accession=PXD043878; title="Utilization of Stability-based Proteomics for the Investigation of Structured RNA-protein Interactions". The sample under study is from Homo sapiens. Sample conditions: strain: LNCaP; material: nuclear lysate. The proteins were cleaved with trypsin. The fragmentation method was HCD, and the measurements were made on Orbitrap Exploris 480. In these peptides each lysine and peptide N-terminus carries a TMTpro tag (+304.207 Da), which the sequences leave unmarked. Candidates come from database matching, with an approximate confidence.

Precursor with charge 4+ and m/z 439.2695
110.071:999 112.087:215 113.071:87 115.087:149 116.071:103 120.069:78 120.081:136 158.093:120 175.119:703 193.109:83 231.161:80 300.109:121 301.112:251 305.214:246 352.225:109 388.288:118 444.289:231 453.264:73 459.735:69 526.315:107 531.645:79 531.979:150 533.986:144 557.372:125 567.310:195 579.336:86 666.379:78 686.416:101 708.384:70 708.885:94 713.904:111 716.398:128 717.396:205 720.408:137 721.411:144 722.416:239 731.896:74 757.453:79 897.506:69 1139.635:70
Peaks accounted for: 175.119 [y1], 526.315 [y6^2], 231.161 [b1^2], 352.225 [b3^2], 453.264 [b5^2], 158.093 [y1-NH3], 557.372 [b2-NH3], 686.416 [b3-NH3], 757.453 [b4-NH3], 112.087 [imm R-NH3], 305.214 [intact tag]
Likeliest peptide: RLEAMLKER (near certain, 99%)
Modified residues: only the fixed ones
Molecular formula: C64[13C]14H138N18[15N]4O20S
Error: -2.3 ppm
Matched intensity: 30%
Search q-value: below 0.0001
Measured neutral mass: 1753.049 Da
Residues whose order the peaks leave open: L2-E3, A4-M5, L6-E8